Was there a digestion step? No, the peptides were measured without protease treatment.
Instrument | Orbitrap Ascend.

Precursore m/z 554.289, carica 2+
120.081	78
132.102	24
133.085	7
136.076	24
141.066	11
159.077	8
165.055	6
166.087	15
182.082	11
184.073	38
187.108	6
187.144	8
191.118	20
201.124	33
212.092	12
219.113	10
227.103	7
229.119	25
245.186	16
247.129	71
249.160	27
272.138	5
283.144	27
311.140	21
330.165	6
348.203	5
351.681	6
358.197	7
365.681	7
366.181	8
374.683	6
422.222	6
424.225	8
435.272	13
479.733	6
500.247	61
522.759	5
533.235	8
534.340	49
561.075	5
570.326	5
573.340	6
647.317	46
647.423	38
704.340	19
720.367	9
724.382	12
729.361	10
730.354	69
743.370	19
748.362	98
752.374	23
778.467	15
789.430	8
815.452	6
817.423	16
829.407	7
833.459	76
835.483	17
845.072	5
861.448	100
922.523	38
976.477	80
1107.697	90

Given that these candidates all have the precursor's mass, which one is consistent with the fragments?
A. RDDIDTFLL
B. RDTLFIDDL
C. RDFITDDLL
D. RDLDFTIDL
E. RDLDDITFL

It's D: RDLDFTIDL.

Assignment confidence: confident, 99%
Peak labels: 861.448: b7, 748.362: b6, 976.477: b8, 120.081: immonium F, 247.129: y2, 730.354: b6-H2O, 500.247: b4, 647.317: b5, 229.119: y2-H2O, 132.102: y1, 720.367: a6, 365.681: b6-H2O 2+, 330.165: internal-TID, 374.683: b6 2+, 479.733: b8-H2O 2+, 422.222: b7-H2O 2+, 272.138: b2